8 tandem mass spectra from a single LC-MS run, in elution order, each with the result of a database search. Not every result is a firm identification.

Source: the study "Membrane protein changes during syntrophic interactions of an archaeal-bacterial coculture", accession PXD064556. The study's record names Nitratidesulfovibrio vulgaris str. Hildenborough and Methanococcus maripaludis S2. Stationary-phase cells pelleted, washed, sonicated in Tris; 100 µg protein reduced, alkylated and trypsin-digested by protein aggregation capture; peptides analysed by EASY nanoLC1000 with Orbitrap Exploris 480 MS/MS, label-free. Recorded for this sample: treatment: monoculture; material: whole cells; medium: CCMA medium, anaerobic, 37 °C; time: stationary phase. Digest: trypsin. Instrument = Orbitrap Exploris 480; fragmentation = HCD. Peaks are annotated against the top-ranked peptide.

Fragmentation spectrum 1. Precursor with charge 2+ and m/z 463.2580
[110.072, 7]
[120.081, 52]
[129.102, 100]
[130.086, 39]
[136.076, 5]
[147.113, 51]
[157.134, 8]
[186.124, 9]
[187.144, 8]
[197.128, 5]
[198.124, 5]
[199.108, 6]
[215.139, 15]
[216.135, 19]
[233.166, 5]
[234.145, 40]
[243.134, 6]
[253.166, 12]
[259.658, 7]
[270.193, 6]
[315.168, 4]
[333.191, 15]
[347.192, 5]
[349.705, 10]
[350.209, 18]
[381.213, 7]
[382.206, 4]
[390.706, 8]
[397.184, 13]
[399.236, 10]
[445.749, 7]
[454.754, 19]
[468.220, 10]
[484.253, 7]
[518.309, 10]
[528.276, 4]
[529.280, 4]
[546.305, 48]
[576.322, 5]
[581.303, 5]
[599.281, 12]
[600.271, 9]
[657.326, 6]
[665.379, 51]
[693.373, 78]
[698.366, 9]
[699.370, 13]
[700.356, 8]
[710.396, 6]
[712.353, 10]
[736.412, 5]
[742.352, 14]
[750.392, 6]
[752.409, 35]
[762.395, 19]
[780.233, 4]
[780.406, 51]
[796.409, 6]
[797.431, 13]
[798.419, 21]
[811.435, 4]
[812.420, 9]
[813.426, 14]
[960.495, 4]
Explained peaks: -
Suggested sequence: none found
Seems to contain ions of: GKELFLVDHAEK/3 at m/z 462.59, with 147.113 [y1], 186.124 [b2], 315.168 [b3], 347.192 [y3], 484.253 [y4], 599.281 [y5], 811.435 [y7]

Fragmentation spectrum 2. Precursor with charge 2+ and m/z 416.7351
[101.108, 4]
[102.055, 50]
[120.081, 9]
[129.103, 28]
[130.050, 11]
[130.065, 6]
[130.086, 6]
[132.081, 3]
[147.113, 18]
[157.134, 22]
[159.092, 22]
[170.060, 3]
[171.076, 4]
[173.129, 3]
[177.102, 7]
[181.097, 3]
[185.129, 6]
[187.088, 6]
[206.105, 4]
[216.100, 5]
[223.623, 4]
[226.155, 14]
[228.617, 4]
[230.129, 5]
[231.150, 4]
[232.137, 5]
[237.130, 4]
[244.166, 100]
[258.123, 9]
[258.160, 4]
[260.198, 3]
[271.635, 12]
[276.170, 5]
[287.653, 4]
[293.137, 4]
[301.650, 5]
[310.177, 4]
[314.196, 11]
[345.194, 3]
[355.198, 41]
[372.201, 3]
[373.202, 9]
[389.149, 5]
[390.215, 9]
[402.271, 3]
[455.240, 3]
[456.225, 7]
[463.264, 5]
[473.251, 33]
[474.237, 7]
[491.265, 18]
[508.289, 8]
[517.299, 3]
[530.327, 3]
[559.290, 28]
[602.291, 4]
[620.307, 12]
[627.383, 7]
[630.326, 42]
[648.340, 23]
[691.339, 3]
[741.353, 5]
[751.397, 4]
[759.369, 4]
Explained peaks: -
Suggested sequence: not identified
Seems to contain ions of: KFNTEAWEPK/3 at m/z 417.21, with 147.113 [y1], 244.166 [y2], 276.170 [b2], 390.215 [b3], 491.265 [b4], 559.290 [y4], 620.307 [b5], 630.326 [y5], 691.339 [b6], 759.369 [y6]

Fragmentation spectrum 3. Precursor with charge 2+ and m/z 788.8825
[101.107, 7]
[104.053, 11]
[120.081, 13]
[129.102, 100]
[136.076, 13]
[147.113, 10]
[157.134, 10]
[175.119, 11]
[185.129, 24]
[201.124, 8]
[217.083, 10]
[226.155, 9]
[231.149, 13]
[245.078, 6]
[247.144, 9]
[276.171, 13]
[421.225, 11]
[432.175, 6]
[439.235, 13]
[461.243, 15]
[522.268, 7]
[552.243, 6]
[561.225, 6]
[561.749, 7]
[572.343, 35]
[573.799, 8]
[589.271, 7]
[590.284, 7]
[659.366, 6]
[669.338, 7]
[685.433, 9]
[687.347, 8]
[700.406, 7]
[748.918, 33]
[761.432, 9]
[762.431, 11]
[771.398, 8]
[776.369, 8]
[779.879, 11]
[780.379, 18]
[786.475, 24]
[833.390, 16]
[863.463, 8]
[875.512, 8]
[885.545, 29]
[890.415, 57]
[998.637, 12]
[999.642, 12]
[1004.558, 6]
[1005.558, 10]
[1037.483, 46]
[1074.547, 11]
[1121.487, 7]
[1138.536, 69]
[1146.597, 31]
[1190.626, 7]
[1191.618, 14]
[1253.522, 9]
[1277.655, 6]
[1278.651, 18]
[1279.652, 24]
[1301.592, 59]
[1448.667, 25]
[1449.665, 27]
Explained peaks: -
Suggested sequence: none found

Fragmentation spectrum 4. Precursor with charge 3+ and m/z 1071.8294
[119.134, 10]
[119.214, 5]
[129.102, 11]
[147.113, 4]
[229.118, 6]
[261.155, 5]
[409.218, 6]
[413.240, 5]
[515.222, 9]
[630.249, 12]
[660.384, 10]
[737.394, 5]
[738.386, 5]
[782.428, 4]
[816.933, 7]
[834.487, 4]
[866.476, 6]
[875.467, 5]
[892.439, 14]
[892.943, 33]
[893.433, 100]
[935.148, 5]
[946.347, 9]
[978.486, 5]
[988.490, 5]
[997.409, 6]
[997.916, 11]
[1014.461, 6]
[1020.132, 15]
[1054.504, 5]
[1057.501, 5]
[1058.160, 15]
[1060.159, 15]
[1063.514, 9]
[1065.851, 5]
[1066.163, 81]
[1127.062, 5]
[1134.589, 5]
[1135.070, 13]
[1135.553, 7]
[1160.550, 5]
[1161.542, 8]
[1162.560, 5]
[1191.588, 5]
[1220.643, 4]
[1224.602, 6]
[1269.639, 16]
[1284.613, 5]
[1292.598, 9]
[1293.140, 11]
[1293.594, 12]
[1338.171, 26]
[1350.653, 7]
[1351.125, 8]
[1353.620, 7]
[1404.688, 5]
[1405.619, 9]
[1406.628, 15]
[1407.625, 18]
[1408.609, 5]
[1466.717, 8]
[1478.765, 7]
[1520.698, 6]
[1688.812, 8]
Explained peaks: 515.222 [b4], 630.249 [b5], 737.394 [y12-H2O++], 946.347 [b8], 997.409 [b16++], 997.916 [b16++ iso1], 1066.163 [precursor-NH3+++], 1220.643 [y10], 1292.598 [y21++], 1407.625 [y23++]
Suggested sequence: NREDDSNDWNTFVERDERELNFSIGR
Assignment confidence: 60%
Probably mixed in: GILEKHGVELLGSTESVIETSEDRDLFNK/3 at m/z 1072.56, with 147.113 [y1], 261.155 [y2], 413.240 [b4], 834.487 [b8], 1353.620 [y11], 1466.717 [y12]

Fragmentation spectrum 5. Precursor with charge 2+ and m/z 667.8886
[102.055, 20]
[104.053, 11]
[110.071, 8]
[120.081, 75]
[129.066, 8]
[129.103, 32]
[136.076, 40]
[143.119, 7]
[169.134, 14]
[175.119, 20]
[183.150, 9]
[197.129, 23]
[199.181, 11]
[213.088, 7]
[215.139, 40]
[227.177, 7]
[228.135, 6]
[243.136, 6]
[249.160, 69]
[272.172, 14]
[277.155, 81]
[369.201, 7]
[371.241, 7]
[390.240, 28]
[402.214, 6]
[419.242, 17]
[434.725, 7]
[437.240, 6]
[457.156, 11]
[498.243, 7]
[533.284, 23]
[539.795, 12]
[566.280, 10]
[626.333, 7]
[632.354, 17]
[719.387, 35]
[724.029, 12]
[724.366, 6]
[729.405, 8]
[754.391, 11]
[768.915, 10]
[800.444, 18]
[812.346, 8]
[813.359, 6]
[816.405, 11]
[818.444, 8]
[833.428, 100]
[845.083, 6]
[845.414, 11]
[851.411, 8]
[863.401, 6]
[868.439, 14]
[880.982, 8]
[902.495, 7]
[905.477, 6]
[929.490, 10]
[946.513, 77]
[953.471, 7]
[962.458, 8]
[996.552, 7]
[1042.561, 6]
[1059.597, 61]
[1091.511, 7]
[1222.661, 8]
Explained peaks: -
Suggested sequence: unidentified

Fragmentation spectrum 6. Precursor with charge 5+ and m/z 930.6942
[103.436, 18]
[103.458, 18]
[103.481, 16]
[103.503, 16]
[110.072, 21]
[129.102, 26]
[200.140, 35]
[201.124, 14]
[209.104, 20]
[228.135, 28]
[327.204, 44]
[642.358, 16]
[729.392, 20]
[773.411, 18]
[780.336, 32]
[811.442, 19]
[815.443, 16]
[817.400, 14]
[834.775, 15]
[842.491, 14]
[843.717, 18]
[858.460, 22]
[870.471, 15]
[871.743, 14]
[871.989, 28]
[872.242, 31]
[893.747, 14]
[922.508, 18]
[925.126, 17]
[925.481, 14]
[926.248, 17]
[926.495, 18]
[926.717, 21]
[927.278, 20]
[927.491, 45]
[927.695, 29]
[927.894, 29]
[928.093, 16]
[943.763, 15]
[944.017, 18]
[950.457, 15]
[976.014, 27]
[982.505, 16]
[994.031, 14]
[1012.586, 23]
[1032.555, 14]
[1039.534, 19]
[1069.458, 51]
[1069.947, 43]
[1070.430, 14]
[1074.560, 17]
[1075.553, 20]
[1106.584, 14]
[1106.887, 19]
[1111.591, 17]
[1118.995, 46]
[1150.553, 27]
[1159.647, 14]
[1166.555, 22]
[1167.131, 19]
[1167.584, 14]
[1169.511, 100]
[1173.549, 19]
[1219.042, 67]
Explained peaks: -
Suggested sequence: none found

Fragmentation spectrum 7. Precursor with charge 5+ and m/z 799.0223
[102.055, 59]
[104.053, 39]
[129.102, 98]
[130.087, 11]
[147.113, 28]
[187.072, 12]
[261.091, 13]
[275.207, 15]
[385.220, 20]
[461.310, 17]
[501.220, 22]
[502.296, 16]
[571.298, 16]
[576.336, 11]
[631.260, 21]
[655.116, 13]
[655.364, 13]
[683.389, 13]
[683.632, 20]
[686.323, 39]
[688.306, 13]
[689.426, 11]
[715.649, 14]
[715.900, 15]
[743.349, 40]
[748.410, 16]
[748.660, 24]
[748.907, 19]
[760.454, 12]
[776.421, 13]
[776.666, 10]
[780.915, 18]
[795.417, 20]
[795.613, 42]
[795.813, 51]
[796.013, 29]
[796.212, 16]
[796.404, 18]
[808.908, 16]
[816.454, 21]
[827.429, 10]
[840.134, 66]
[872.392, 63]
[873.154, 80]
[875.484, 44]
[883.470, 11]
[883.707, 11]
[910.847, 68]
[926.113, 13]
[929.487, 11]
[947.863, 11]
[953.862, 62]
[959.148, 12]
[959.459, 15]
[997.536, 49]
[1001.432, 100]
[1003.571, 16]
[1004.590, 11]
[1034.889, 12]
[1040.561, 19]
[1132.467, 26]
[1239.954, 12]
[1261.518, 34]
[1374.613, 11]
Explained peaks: -
Suggested sequence: not identified

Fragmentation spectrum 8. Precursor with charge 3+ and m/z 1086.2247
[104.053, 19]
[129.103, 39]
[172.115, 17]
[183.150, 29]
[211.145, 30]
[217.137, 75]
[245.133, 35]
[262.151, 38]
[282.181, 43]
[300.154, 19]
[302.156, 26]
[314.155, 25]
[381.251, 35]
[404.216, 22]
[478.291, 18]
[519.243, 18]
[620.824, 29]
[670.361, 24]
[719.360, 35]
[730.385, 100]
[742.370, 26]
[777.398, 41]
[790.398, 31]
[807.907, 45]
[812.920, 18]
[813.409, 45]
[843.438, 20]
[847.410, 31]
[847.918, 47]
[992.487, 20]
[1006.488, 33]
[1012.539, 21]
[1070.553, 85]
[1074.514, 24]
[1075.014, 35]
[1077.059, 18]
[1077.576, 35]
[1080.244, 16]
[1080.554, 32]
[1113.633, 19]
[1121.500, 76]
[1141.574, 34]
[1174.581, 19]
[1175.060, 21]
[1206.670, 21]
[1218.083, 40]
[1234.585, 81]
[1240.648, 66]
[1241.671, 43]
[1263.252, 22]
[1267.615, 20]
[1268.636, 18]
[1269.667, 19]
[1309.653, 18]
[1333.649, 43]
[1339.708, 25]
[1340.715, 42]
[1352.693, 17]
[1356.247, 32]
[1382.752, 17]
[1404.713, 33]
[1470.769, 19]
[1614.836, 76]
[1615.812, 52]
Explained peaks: 104.053 [imm(M)], 129.103 [y1-H2O], 183.150 [internal PI-CO], 211.145 [internal PI], 282.181 [internal API], 300.154 [b3], 381.251 [internal PIAV], 404.216 [y4], 519.243 [y5], 620.824 [b12++], 670.361 [b13++], 719.360 [y7], 742.370 [b7], 777.398 [b15-H2O++], 790.398 [y8], 807.907 [y16++], 812.920 [b16-H2O++], 813.409 [b8], 843.438 [y17++], 1006.488 [y10], 1070.553 [b10], 1080.554 [precursor-NH3+++], 1121.500 [y11], 1141.574 [b11], 1234.585 [y12], 1240.648 [b12], 1269.667 [b25++], 1333.649 [y13], 1339.708 [b13], 1470.769 [b14], 1614.836 [y16]
Suggested sequence: LADIEAEAKEAVVMTAPIAVLDSEASLDAADK
Assignment confidence: 98%
PTMs: none | Elemental formula: C140H234N34O52S | Mass error: +2.8 ppm | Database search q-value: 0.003 | Source protein: S-layer protein (slp, Q6M088) | Stretches of unproven order: L1-D3, I4-E7, K9-E10, P17-A19, S23-E24, S26-L27, A29-K32